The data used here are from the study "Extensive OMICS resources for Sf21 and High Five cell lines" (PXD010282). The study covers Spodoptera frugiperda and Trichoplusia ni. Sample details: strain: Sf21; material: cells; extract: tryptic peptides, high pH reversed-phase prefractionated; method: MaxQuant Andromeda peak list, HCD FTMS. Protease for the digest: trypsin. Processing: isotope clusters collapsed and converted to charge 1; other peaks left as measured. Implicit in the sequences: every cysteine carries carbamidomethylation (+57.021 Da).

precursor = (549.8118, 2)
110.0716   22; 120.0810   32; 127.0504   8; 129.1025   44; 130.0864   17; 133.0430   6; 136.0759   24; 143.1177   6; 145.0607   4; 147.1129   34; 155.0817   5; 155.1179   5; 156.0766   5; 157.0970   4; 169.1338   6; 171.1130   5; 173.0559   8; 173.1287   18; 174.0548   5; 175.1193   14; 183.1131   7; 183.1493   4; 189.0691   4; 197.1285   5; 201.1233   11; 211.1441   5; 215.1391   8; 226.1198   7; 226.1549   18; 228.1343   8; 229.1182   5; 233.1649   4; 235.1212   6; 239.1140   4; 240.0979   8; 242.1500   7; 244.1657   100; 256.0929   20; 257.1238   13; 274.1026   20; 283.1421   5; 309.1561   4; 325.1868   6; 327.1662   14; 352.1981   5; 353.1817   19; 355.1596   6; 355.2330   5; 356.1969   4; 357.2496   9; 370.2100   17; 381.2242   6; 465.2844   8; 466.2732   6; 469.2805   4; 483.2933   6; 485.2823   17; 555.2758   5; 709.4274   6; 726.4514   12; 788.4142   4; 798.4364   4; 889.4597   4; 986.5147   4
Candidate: GDTVQQLIPK (99%)
PTMs: none | Calculated monoisotopic mass: 1097.6081 Da | Error: +0.9 ppm | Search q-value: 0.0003 | From protein: Histone-lysine N-methyltransferase EHMT1 isoform X1 (LOC118262757, A0A9R0DTV4) | Precursor neutral mass: 1097.609 Da | Order not fixed by the main ion series: G1-D2, Q5-L7
Matched peaks:
- y1-H2O+, 129.1025
- y1-NH3+, 130.0864
- a2+, 145.0607
- y1+, 147.1129
- b2+, 173.0559
- y2-H2O+, 226.1549
- y2+, 244.1657
- b3-H2O+, 256.0929
- b3+, 274.1026
- b4-H2O+, 355.1596
- internal QLI, 355.2330
- y3+, 357.2496
- internal QQL, 370.2100
- internal VQQL, 469.2805
- internal QQLI, 483.2933
- y6-NH3+, 709.4274
- y6+, 726.4514